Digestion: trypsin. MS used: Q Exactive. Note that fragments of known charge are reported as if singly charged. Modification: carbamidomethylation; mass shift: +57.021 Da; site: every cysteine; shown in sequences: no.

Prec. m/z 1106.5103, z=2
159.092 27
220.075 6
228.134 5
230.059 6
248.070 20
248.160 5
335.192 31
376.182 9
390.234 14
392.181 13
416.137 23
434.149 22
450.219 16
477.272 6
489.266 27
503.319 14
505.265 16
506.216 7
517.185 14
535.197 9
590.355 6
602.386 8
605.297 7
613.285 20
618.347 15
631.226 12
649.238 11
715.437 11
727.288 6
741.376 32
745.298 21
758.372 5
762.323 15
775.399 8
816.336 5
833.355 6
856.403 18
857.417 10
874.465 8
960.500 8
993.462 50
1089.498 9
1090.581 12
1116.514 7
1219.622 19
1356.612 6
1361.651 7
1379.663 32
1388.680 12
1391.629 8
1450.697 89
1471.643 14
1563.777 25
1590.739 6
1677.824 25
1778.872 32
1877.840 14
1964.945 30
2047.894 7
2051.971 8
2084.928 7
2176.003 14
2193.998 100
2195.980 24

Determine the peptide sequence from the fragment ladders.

The neutral mass of the precursor (m/z 1106.5103, 2+) is 2211.006 Da.

The y series goes from the C-terminus, and its starting value is water plus a proton (19.018):
y2 248.160: +229.142 = maybe K + T; order not shown
y3 335.192: +87.032 = S
y4 450.219: +115.027 = D
y5 613.285: +163.066 = Y
y6 741.376: +128.091 = K
y7 856.403: +115.027 = D
y8 993.462: +137.059 = H
y10 1219.622: +226.160 = maybe L/I + L/I
y11 1379.663: +160.041 = C(+57.02)
y12 1450.697: +71.034 = A
y13 1563.777: +113.080 = L/I
y14 1677.824: +114.047 = N
y15 1778.872: +101.048 = T
y16 1964.945: +186.073 = W
y17 2051.971: +87.026 = S
From the final y ion to the full peptide (MH+): 160.04 = C(+57.02)

b series, N-terminal end first, starting from the mass of a proton (1.007):
b2 248.070: +247.063 = maybe C(+57.02) + S; order not shown
b3 434.149: +186.079 = W
b4 535.197: +101.048 = T
b5 649.238: +114.041 = N
b6 762.323: +113.085 = L/I
b7 833.355: +71.032 = A
b 1356.612: +523.257 = a gap of unknown composition
b 1471.643: +115.031 = D
b 1877.840: +406.197 = a gap of unknown composition
How far from the last b ion to MH+ minus water? 316.16 = a gap of unknown composition

So far the sequence reads CSWTNLAC[gap 226.160]HDKYDS[gap 229.142], with masses in place of the unread parts. L stands for leucine or isoleucine, which have the same mass.

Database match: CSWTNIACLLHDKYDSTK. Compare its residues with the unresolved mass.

226.160: LL, 226.168 by calculation
229.142: TK, 229.143 by calculation
Total: 2211.009 Da calculated, 2211.006 Da from the precursor.

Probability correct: 99%
Matched peaks: imm W (159.092), a2 (220.075), int. NI (228.134), b2-18 (230.059), b2 (248.070), y2 (248.160), y3 (335.192), b3-18 (416.137), b3 (434.149), y4 (450.219), b4-18 (517.185), b4 (535.197), y5 (613.285), b5-18 (631.226), b5 (649.238), y6 (741.376), b6-17 (745.298), b6 (762.323), b7-17 (816.336), b7 (833.355), y7 (856.403), y8 (993.462), y10 (1219.622), b11 (1356.612), y11-18 (1361.651), y11 (1379.663), y12 (1450.697), b12 (1471.643), y13 (1563.777), y14 (1677.824), y15 (1778.872), b15 (1877.840), y16 (1964.945), b17-18 (2047.894), y17 (2051.971)